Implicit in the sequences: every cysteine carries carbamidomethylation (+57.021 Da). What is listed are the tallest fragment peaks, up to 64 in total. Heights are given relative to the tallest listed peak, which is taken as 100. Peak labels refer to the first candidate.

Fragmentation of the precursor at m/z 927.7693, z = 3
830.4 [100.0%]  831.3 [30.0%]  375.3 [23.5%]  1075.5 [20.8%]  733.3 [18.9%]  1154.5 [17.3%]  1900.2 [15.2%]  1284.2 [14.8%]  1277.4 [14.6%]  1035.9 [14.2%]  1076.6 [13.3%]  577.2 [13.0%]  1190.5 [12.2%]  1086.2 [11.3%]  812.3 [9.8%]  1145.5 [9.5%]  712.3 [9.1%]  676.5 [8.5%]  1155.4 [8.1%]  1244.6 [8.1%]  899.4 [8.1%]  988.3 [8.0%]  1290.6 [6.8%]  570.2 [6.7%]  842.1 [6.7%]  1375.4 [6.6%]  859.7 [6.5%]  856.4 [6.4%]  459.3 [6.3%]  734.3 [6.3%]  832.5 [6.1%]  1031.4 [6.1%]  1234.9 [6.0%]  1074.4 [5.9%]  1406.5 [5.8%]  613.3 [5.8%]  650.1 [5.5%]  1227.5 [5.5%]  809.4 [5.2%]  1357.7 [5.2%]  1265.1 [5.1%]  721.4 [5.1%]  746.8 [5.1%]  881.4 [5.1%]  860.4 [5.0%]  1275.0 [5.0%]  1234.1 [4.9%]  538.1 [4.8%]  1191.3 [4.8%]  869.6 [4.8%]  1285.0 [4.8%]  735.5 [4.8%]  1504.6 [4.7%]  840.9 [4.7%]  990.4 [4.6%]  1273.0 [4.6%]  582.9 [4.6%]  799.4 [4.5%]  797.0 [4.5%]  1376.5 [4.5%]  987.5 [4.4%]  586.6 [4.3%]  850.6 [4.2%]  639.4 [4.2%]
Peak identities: 375.3 -> y3, 577.2 -> y5, 676.5 -> y6, 733.3 -> y7, 830.4 -> y8, 459.3 -> y9^2, 988.3 -> y10, 1075.5 -> y11, 1190.5 -> y12, 1277.4 -> y13, 639.4 -> y13^2, 1406.5 -> y14, 1035.9 -> y21^2, 1086.2 -> y22^2, 1154.5 -> y23^2, 1284.2 -> y26^2, 712.3 -> b7, 799.4 -> b8, 987.5 -> b10, 1074.4 -> b11, 1504.6 -> b15, 1273.0 -> b26^2, 812.3 -> y8-18, 899.4 -> y9-18, 1145.5 -> y23-18^2, 1244.6 -> b13-18, 734.3 -> y7 13C, 831.3 -> y8 13C, 1076.6 -> y11 13C, 1191.3 -> y12 13C
Peptide call: TITSAHTSSTSTSLESDSASPGVSDHGR(+6) - secure
PTMs: a heavy SILAC label on R28 | Calculated mass: 2780.2792 Da | Share of listed intensity explained: 68% | Cleavages seen: 19 of 27 | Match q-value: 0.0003 | Protein: Brefeldin A-inhibited guanine nucleotide-exchange protein 3 (ARFGEF3, Q5TH69) | Protein positions: 276-303 | Residues whose order the peaks leave open: T1-I2, T3-A5, S9-T10, T12-L14, S24-D25, G27-R28

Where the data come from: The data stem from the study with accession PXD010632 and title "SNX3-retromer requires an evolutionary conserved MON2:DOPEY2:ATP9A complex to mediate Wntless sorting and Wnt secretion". The origin of the sample is Homo sapiens. Sample details: strain: RPE-1; material: cell lysate; extract: GFP nanotrap immunoprecipitation; silac channels: GFP (light), GFP-SNX3 (medium), GFP-SNX12 (heavy). Cleaved with trypsin. Fragmentation was carried out by CID, with LTQ Orbitrap Velos as the instrument. Fragment tolerance: 0.5 m/z.